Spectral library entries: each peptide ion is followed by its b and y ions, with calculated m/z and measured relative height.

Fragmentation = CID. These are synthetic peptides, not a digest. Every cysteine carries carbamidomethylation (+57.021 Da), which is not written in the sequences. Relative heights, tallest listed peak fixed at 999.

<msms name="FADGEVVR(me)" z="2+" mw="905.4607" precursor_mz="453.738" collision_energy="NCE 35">
<data>
  <Peak productMz="759.400" int="90" ion="y7"/>
  <Peak productMz="718.341" int="40" ion="b7"/>
  <Peak productMz="688.362" int="999" ion="y6"/>
  <Peak productMz="619.272" int="40" ion="b6"/>
  <Peak productMz="573.336" int="210" ion="y5"/>
  <Peak productMz="520.204" int="60" ion="b5"/>
  <Peak productMz="516.314" int="60" ion="y4"/>
  <Peak productMz="391.161" int="30" ion="b4"/>
  <Peak productMz="387.271" int="150" ion="y3"/>
  <Peak productMz="344.685" int="10" ion="y6++"/>
  <Peak productMz="334.140" int="150" ion="b3"/>
  <Peak productMz="288.203" int="80" ion="y2"/>
  <Peak productMz="219.113" int="350" ion="b2"/>
  <Peak productMz="189.135" int="40" ion="y1"/>
</data>
</msms>

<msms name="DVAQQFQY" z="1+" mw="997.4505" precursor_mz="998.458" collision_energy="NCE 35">
<data>
  <Peak productMz="817.384" int="979" ion="b7"/>
  <Peak productMz="784.362" int="280" ion="y6"/>
  <Peak productMz="713.325" int="210" ion="y5"/>
  <Peak productMz="689.325" int="999" ion="b6"/>
  <Peak productMz="585.267" int="180" ion="y4"/>
  <Peak productMz="542.257" int="340" ion="b5"/>
  <Peak productMz="457.208" int="50" ion="y3"/>
  <Peak productMz="414.198" int="70" ion="b4"/>
</data>
</msms>

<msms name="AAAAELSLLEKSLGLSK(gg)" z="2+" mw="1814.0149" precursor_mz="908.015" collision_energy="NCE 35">
<data>
  <Peak productMz="1554.874" int="310" ion="b16"/>
  <Peak productMz="1530.874" int="30" ion="y13"/>
  <Peak productMz="1467.842" int="999" ion="b15"/>
  <Peak productMz="1401.831" int="160" ion="y12"/>
  <Peak productMz="1354.758" int="230" ion="b14"/>
  <Peak productMz="1297.736" int="430" ion="b13"/>
  <Peak productMz="1288.747" int="420" ion="y11"/>
  <Peak productMz="1201.715" int="230" ion="y10"/>
  <Peak productMz="1184.652" int="300" ion="b12"/>
  <Peak productMz="1097.620" int="90" ion="b11"/>
  <Peak productMz="1088.631" int="609" ion="y9"/>
  <Peak productMz="975.547" int="829" ion="y8"/>
  <Peak productMz="969.525" int="400" ion="b10"/>
  <Peak productMz="872.496" int="90" ion="y16++"/>
  <Peak productMz="846.504" int="689" ion="y7"/>
  <Peak productMz="840.483" int="519" ion="b9"/>
  <Peak productMz="836.978" int="110" ion="y15++"/>
  <Peak productMz="801.459" int="130" ion="y14++"/>
  <Peak productMz="777.940" int="140" ion="b16++"/>
  <Peak productMz="765.940" int="250" ion="y13++"/>
  <Peak productMz="727.398" int="310" ion="b8"/>
  <Peak productMz="718.409" int="430" ion="y6"/>
  <Peak productMz="701.419" int="70" ion="y12++"/>
  <Peak productMz="677.882" int="50" ion="b14++"/>
  <Peak productMz="649.372" int="50" ion="b13++"/>
  <Peak productMz="644.877" int="40" ion="y11++"/>
  <Peak productMz="631.377" int="270" ion="y5"/>
  <Peak productMz="614.314" int="160" ion="b7"/>
  <Peak productMz="601.361" int="10" ion="y10++"/>
  <Peak productMz="592.830" int="100" ion="b12++"/>
  <Peak productMz="549.314" int="30" ion="b11++"/>
  <Peak productMz="544.819" int="20" ion="y9++"/>
  <Peak productMz="527.282" int="80" ion="b6"/>
  <Peak productMz="518.293" int="619" ion="y4"/>
  <Peak productMz="461.272" int="240" ion="y3"/>
  <Peak productMz="414.198" int="40" ion="b5"/>
  <Peak productMz="348.188" int="869" ion="y2"/>
  <Peak productMz="285.156" int="20" ion="b4"/>
  <Peak productMz="261.156" int="120" ion="y1"/>
</data>
</msms>

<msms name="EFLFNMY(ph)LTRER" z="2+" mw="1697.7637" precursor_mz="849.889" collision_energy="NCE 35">
<data>
  <Peak productMz="1524.659" int="190" ion="b11"/>
  <Peak productMz="1395.617" int="60" ion="b10"/>
  <Peak productMz="1309.576" int="180" ion="y9"/>
  <Peak productMz="1239.516" int="20" ion="b9"/>
  <Peak productMz="1162.507" int="140" ion="y8"/>
  <Peak productMz="1138.468" int="60" ion="b8"/>
  <Peak productMz="1048.465" int="180" ion="y7"/>
  <Peak productMz="1025.384" int="20" ion="b7"/>
  <Peak productMz="917.424" int="270" ion="y6"/>
  <Peak productMz="785.368" int="999" ion="y11++"/>
  <Peak productMz="782.354" int="350" ion="b6"/>
  <Peak productMz="762.833" int="390" ion="b11++"/>
  <Peak productMz="711.834" int="509" ion="y10++"/>
  <Peak productMz="698.312" int="160" ion="b10++"/>
  <Peak productMz="674.394" int="170" ion="y5"/>
  <Peak productMz="655.292" int="350" ion="y9++"/>
  <Peak productMz="651.314" int="110" ion="b5"/>
  <Peak productMz="581.757" int="210" ion="y8++"/>
  <Peak productMz="561.310" int="200" ion="y4"/>
  <Peak productMz="537.271" int="100" ion="b4"/>
  <Peak productMz="524.736" int="160" ion="y7++"/>
  <Peak productMz="460.263" int="180" ion="y3"/>
  <Peak productMz="459.216" int="150" ion="y6++"/>
  <Peak productMz="390.202" int="150" ion="b3"/>
  <Peak productMz="304.162" int="170" ion="y2"/>
  <Peak productMz="277.118" int="30" ion="b2"/>
</data>
</msms>

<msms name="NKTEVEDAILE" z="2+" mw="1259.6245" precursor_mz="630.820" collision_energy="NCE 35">
<data>
  <Peak productMz="1113.579" int="270" ion="b10"/>
  <Peak productMz="1018.494" int="70" ion="y9"/>
  <Peak productMz="1000.495" int="999" ion="b9"/>
  <Peak productMz="917.446" int="10" ion="y8"/>
  <Peak productMz="887.411" int="160" ion="b8"/>
  <Peak productMz="816.373" int="70" ion="b7"/>
  <Peak productMz="788.404" int="50" ion="y7"/>
  <Peak productMz="701.346" int="150" ion="b6"/>
  <Peak productMz="689.335" int="160" ion="y6"/>
  <Peak productMz="573.798" int="10" ion="y10++"/>
  <Peak productMz="572.304" int="200" ion="b5"/>
  <Peak productMz="560.293" int="100" ion="y5"/>
  <Peak productMz="557.293" int="729" ion="b10++"/>
  <Peak productMz="500.751" int="310" ion="b9++"/>
  <Peak productMz="473.235" int="60" ion="b4"/>
  <Peak productMz="445.266" int="30" ion="y4"/>
  <Peak productMz="444.209" int="40" ion="b8++"/>
  <Peak productMz="374.229" int="60" ion="y3"/>
  <Peak productMz="344.193" int="10" ion="b3"/>
  <Peak productMz="261.145" int="440" ion="y2"/>
  <Peak productMz="243.145" int="60" ion="b2"/>
</data>
</msms>

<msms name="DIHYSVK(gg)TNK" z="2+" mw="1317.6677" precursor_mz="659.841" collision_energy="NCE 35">
<data>
  <Peak productMz="1172.569" int="20" ion="b9"/>
  <Peak productMz="1090.564" int="30" ion="y8"/>
  <Peak productMz="1058.526" int="30" ion="b8"/>
  <Peak productMz="957.479" int="80" ion="b7"/>
  <Peak productMz="953.505" int="420" ion="y7"/>
  <Peak productMz="790.442" int="360" ion="y6"/>
  <Peak productMz="715.341" int="30" ion="b6"/>
  <Peak productMz="703.410" int="90" ion="y5"/>
  <Peak productMz="616.273" int="60" ion="b5"/>
  <Peak productMz="604.341" int="120" ion="y4"/>
  <Peak productMz="602.328" int="290" ion="y9++"/>
  <Peak productMz="586.788" int="20" ion="b9++"/>
  <Peak productMz="545.786" int="999" ion="y8++"/>
  <Peak productMz="529.767" int="30" ion="b8++"/>
  <Peak productMz="529.241" int="130" ion="b4"/>
  <Peak productMz="366.177" int="290" ion="b3"/>
  <Peak productMz="362.203" int="50" ion="y3"/>
  <Peak productMz="261.156" int="20" ion="y2"/>
</data>
</msms>